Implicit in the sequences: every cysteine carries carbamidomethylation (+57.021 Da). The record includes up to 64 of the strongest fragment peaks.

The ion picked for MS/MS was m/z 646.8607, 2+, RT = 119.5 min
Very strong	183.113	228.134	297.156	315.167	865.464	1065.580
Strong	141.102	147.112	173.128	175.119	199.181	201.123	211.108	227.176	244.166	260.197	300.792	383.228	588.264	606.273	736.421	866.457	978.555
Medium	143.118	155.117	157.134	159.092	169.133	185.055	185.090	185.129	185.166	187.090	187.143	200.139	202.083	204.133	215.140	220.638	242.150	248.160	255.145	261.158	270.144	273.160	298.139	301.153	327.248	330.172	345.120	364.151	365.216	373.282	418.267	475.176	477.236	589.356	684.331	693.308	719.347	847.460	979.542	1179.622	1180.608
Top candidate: LNSIEFTDIIK
Match confidence: confident, 99%
Elemental formula: C59H97N13O19
Precursor mass error: +3.5 ppm
Matched intensity: 59%
Backbone bonds with an ion: 9 of 10
Source protein: Transferrin receptor protein 1 (Tfrc, Q99376)
Residues: 137-147
Taxon: Rattus norvegicus
Residues whose order the peaks leave open: T7-D8
Annotated peaks:
147.112,y1
173.128,int SI-CO
183.113,int SI-H2O
199.181,int II-CO
200.139,a2
201.123,int SI
202.083,int NS
211.108,b2-NH3
227.176,int II
228.134,b2
260.197,y2
297.156,b3-H2O
298.139,b3-NH3
315.167,b3
364.151,int FTD
373.282,y3
477.236,int SIEF
589.356,y5
736.421,y6
847.460,y7-H2O
865.464,y7
978.555,y8
1065.580,y9
1179.622,y10

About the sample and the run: Taxon: Rattus norvegicus. The sample: strain: Sprague-Dawley; material: liver; treatment: none (standard diet alone); dose: 0 mg/kg body weight; medium: standard diet; time: 12 weeks. Peptides were generated by digestion with trypsin. Acquisition: HCD on Q Exactive.